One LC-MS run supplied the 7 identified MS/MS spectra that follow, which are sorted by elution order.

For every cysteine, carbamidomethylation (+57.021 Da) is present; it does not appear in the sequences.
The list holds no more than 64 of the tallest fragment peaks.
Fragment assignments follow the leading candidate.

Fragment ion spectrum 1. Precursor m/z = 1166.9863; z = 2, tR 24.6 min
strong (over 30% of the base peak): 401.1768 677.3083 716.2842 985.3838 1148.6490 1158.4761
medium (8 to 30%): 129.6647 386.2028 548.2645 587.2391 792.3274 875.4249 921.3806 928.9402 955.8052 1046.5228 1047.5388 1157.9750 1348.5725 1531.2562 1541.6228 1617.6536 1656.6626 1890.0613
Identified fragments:
mz,ion
548.2645,y5
677.3083,y6 +E
792.3274,y7 +D
921.3806,y8 +E
1348.5725,y12
401.1768,b3 +RED
587.2391,b5 +EG
716.2842,b6 +E
985.3838,b9 +PGD
1541.6228,b14
1656.6626,b15 +D
386.2028,y3-H2O
1157.9750,prec-H2O^2
1158.4761,prec-NH3^2
Proposed sequence: REDEGEPGDEGQLEDEGSQEK
Match confidence: 90%
Runners-up: nothing close
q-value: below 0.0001

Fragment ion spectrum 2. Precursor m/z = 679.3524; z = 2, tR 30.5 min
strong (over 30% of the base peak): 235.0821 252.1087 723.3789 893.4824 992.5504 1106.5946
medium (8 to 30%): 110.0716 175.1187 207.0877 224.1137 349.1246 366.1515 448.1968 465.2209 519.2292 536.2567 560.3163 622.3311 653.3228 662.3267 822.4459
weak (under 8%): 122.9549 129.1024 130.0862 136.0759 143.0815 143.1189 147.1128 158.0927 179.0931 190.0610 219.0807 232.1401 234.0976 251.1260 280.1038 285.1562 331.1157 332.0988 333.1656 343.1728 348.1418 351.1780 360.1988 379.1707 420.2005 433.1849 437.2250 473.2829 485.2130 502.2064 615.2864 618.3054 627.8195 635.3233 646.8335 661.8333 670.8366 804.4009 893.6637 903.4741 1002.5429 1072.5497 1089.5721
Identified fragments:
mz,ion
175.1187,y1 +R
232.1401,y2 +G
360.1988,y3 +Q
473.2829,y4 +I
560.3163,y5 +S
723.3789,y6 +Y
822.4459,y7 +V
893.4824,y8 +A
992.5504,y9 +V
1106.5946,y10 +N
622.3311,y11^2 +H
252.1087,b2 +NH
366.1515,b3 +N
465.2209,b4 +V
536.2567,b5 +A
635.3233,b6 +V
158.0927,y1-NH3
343.1728,y3-NH3
1089.5721,y10-NH3
234.0976,b2-H2O
235.0821,b2-NH3
348.1418,b3-H2O
349.1246,b3-NH3
448.1968,b4-NH3
519.2292,b5-NH3
224.1137,a2
437.2250,a4
670.8366,prec-NH3^2
285.1562,internal-NVA
351.1780,internal-HNV
110.0716,H immonium
136.0759,Y immonium
Proposed sequence: NHNVAVYSIQGR
Match confidence: 99%
Runners-up: nothing close
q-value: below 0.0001

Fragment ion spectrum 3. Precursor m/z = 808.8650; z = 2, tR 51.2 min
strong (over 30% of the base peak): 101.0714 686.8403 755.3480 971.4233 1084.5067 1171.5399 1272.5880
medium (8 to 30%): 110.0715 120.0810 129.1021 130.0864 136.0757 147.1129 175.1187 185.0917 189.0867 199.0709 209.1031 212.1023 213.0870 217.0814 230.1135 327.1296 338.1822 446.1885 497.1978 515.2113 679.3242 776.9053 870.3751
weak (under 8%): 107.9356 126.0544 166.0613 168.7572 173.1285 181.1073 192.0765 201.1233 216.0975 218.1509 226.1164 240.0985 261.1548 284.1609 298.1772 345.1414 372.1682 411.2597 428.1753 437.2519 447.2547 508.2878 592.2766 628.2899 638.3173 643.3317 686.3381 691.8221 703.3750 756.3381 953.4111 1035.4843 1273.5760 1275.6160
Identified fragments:
mz,ion
175.1187,y1 +R
338.1822,y2 +Y
437.2519,y3 +V
508.2878,y4 +A
755.3480,y6 +SC
870.3751,y7 +D
971.4233,y8 +T
1084.5067,y9 +I
1171.5399,y10 +S
1272.5880,y11 +T
217.0814,b2 +DT
345.1414,b3 +Q
446.1885,b4 +T
953.4111,y8-H2O
691.8221,y12-H2O^2
199.0709,b2-H2O
327.1296,b3-H2O
428.1753,b4-H2O
515.2113,b5-H2O
628.2899,b6-H2O
189.0867,a2
173.1285,internal-SI-CO
201.1233,internal-SI
212.1023,internal-TQ-H2O
230.1135,internal-TQ
101.0714,Q immonium
136.0757,Y immonium
Proposed sequence: DTQTSITDSCAVYR
Match confidence: 99%
Runners-up: nothing close
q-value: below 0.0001

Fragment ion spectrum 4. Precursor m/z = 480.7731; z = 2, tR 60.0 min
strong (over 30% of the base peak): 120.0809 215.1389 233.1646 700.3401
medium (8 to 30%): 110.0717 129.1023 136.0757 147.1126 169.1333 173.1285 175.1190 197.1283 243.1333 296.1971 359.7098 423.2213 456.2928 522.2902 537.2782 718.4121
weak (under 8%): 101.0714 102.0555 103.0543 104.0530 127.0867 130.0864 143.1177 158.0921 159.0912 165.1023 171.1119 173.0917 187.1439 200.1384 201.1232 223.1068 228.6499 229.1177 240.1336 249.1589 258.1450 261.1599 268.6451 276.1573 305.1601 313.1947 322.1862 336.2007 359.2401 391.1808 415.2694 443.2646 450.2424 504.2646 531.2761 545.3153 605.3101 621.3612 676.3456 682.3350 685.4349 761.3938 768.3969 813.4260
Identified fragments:
mz,ion
147.1126,y1 +K
276.1573,y2 +E
423.2213,y3 +F
522.2902,y4 +V
621.3612,y5 +V
718.4121,y6 +P
359.7098,y6^2
243.1333,b2 +LE
129.1023,y1-H2O
130.0864,y1-NH3
258.1450,y2-H2O
215.1389,a2
296.1971,internal-PVV
443.2646,internal-PVVF
102.0555,E immonium
120.0809,F immonium
Proposed sequence: LEPVVFEK
Match confidence: 99%
Runners-up: nothing close
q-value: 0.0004
Likely interfering peptide: FLYSQFR, charge 2, m/z 480.75; its peaks: y1 175.1190, b2 261.1599, y2 322.1862, y3 450.2424, y4 537.2782, y5 700.3401, y6 813.4260

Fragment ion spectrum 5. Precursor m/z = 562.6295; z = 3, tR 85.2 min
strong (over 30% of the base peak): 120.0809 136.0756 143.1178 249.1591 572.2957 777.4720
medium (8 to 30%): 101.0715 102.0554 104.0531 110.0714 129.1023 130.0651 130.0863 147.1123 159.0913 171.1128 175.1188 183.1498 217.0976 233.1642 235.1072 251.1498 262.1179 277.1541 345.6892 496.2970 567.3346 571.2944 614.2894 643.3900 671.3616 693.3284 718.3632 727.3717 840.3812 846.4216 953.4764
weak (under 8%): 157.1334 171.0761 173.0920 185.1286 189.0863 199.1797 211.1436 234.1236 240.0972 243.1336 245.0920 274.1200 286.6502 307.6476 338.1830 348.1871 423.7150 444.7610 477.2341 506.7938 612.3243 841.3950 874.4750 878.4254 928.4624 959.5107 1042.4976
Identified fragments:
mz,ion
147.1123,y1 +K
348.1871,y3 +NS
477.2341,y4 +E
614.2894,y5 +H
307.6476,y5^2
727.3717,y6 +L
571.2944,b4
718.3632,b5 +F
846.4216,b6 +Q
423.7150,b6^2
959.5107,b7 +L
129.1023,y1-H2O
130.0863,y1-NH3
101.0715,Q immonium
102.0554,E immonium
110.0714,H immonium
120.0809,F immonium
159.0913,W immonium
Proposed sequence: LRDWFQLLHENSK
Match confidence: 99%
Runners-up: nothing close
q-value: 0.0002

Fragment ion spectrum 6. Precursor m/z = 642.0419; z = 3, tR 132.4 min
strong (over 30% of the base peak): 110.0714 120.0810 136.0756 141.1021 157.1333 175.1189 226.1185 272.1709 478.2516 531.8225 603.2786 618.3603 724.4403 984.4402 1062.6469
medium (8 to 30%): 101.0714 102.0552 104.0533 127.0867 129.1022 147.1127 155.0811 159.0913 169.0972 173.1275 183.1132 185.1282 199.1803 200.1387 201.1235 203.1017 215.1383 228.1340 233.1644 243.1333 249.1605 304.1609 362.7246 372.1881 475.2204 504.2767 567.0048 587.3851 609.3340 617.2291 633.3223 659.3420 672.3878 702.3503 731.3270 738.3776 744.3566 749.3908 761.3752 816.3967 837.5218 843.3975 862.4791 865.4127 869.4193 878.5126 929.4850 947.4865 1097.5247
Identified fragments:
mz,ion
175.1189,y1 +R
587.3851,y5
724.4403,y6 +H
362.7246,y6^2
837.5218,y7 +L
1062.6469,y9 +PQ
531.8225,y9^2
567.0048,y16^3
878.5126,y17^2 +G
618.3603,y18^3 +P
169.0972,b2 +AP
226.1185,b3 +G
749.3908,b9
862.4791,b10 +L
672.3878,y12-NH3^2
141.1021,a2
101.0714,Q immonium
110.0714,H immonium
Proposed sequence: APGPGLAQGLPQLHSLVLR
Match confidence: 90%
Runners-up: nothing close
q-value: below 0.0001

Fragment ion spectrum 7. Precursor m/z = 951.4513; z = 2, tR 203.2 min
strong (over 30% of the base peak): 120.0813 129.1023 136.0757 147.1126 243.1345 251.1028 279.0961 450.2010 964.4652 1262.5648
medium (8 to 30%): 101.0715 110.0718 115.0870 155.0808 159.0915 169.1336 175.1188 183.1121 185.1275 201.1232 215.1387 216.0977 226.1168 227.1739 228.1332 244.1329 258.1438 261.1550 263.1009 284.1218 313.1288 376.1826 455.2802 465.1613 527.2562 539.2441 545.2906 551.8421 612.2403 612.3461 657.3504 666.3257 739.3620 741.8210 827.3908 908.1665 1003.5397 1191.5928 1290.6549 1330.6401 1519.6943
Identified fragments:
mz,ion
147.1126,y1 +K
450.2010,y4 +GMD
964.4652,y9
1191.5928,y11 +NL
1290.6549,y12 +V
279.0961,b2 +DY
465.1613,b4 +AD
612.2403,b5 +F
129.1023,y1-H2O
244.1329,y2-H2O
251.1028,a2
120.0813,F immonium
136.0757,Y immonium
Proposed sequence: DYADFVNLSTNLVGMDK
Match confidence: 90%
Runners-up: nothing close
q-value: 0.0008

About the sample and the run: Organism: Homo sapiens. Label-free proteomic comparison of the two craniopharyngioma subtypes, adamantinomatous (ACP) and papillary (PCP), using frozen tumor tissue. Six ACP and six PCP tumors were each analysed by single-run LC-MS/MS to find subtype-associated protein changes. Frozen tumor tissue digested with trypsin; label-free nanoLC-MS/MS on Ultimate 3000 RSLC with EASY-Spray C18 50 cm column coupled to Q Exactive Plus, data-dependent top-15 HCD acquisition. Sample details: material: tumor tissue; clinical group: adamantinomatous craniopharyngioma. Digestion of the proteins employed trypsin. Tandem mass spectra were obtained on Q Exactive Plus by means of HCD fragmentation.